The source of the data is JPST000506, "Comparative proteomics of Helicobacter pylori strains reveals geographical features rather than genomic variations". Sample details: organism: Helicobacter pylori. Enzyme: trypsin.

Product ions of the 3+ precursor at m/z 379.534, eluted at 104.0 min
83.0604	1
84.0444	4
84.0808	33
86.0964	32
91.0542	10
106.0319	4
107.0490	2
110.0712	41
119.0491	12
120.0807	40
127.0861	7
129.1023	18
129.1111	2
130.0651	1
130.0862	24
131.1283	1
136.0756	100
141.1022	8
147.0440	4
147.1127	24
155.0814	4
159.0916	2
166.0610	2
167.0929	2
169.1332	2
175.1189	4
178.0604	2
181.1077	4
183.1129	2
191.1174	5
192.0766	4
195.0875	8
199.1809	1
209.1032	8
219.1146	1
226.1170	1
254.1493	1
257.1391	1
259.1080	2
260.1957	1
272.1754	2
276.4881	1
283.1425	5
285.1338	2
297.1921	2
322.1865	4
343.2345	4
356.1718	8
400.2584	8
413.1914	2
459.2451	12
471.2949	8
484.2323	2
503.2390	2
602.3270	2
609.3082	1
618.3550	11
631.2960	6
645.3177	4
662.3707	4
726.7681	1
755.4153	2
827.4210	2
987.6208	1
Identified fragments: {"Imm-K-17": 84.0808, "Imm-H": 110.0712, "Imm-F": 120.0807, "GP-28 internal": 127.0861, "y1-18": 129.1023, "y1-17": 130.0862, "Imm-Y": 136.0756, "y1": 147.1127, "GP internal": 155.0814, "AH-28 internal": 181.1077, "FA-28 internal": 191.1174, "AH internal": 209.1032, "FA internal": 219.1146, "AGP internal": 226.1170, "GPV internal": 254.1493, "HF-28 internal": 257.1391, "a2": 283.1425, "HF internal": 285.1338, "y3": 343.2345, "FAH internal": 356.1718, "y4": 400.2584, "HFAG internal": 413.1914, "y5": 471.2949, "FAHF internal": 503.2390, "y6": 618.3550, "y7": 755.4153}
Leading candidate: YFAHFAGPVK, very high, 99%
PTMs: none | Molecular formula: C57H77N13O12 | Calculated mass: 1135.5815 Da | Bonds covered: 6 of 9 | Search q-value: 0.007 | Protein match: ATP synthase subunit a (atpB, P56085) | Protein's organism: Helicobacter pylori | Order not shown by the fragments: Y1-A3, P8-V9